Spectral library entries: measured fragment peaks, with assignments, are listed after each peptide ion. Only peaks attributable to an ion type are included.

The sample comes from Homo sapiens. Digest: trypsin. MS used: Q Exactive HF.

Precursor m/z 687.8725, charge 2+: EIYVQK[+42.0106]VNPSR
> 126.09: 45 immonium K(ac)-NH3
> 136.08: 100 immonium Y
> 175.12: 35 y1
> 215.14: 93 a2
> 243.14: 55 b2
> 359.20: 72 y3
> 473.25: 43 y4
> 572.31: 49 y5
> 742.43: 67 y6
> 870.48: 68 y7
> 969.56: 44 y8
> 1132.60: 42 y9
Reliability: 99%

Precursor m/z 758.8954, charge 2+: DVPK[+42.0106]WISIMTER
> 126.09: 42 immonium K(ac)-NH3
> 175.12: 20 y1
> 187.11: 34 a2
> 405.21: 8 y3
> 454.25: 21 int. PK[+42.0106]W
> 603.32: 8 y9²⁺
> 651.85: 50 y10²⁺
> 736.37: 61 y6
> 849.45: 45 y7
> 1035.53: 100 y8
> 1205.65: 13 y9
> 1302.69: 23 y10
Reliability: 99%

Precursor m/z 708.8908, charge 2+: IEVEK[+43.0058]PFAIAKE
> 102.06: 4 immonium E
> 200.14: 21 int. AK
> 201.12: 7 int. EV-CO
> 215.14: 60 a2
> 217.13: 5 int. PF-CO
> 229.12: 15 int. EV
> 243.13: 100 b2
> 245.13: 6 int. PF
> 258.15: 4 y2-H2O
> 276.16: 21 y2
> 283.14: 8 int. EK[+43.0058]-H2O
> 301.15: 8 int. EK[+43.0058]
> 316.17: 30 int. PFA
> 342.20: 16 b3
> 347.19: 27 y3
> 388.22: 3 y7²⁺
> 400.22: 5 int. VEK[+43.0058]
> 429.25: 17 int. PFAI
> 460.28: 11 y4
> 471.24: 5 b4
> 473.77: 5 y8²⁺
> 500.29: 22 int. PFAIA
> 531.31: 8 y5
> 628.38: 14 int. PFAIAK
> 775.43: 55 y7
> 929.50: 8 y8-NH3
> 1058.55: 6 y9-NH3
> 1075.58: 4 y9
> 1174.65: 6 y10
Reliability: 90%